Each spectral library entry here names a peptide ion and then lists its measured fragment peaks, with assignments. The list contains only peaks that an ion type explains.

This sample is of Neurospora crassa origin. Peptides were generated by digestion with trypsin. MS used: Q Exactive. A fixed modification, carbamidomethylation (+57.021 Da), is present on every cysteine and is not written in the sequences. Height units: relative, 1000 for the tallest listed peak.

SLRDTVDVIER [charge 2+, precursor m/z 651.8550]
102.056[49] imm E
112.087[106] imm R-NH3
157.108[47] y(1)-H2O
158.093[164] y(1)-NH3
173.129[412] a(2)
175.119[1000] y(1)
183.113[51] b(2)-H2O
201.124[142] b(2)
287.134[73] y(2)-NH3
304.162[39] y(2)
357.224[55] b(3)
394.205[43] b(7)^2+
417.247[39] y(3)
472.254[52] b(4)
516.315[407] y(4)
543.282[34] y(9)-NH3^2+
551.799[33] y(9)^2+
631.344[89] y(5)
730.415[46] y(6)
787.395[540] b(7)
831.458[121] y(7)
886.464[162] b(8)
928.472[40] y(8)-H2O
946.486[168] y(8)
971.558[46] a(9)
999.547[65] b(9)
1085.562[82] y(9)-NH3
1128.595[73] b(10)
Est. probability: 99%

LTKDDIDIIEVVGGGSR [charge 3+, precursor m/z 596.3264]
102.056[95] imm E
158.093[127] y(1)-NH3
175.119[216] y(1)
187.145[80] a(2)
199.181[158] int II-CO
201.124[89] int DI-CO
215.139[160] b(2)
227.176[41] int II
229.119[40] int DI
244.131[36] int KD
245.126[42] y(2)-NH3
319.171[67] y(3)
376.195[182] y(4)
416.189[127] y(5)-NH3
433.216[1000] y(5)
532.285[599] y(6)
573.284[83] b(5)
631.354[346] y(7)
686.367[93] b(6)
742.379[39] y(8)-H2O
760.395[375] y(8)
783.386[34] b(7)-H2O
801.403[333] b(7)
873.470[43] y(9)
886.482[64] a(8)
914.487[300] b(8)
Est. probability: 99%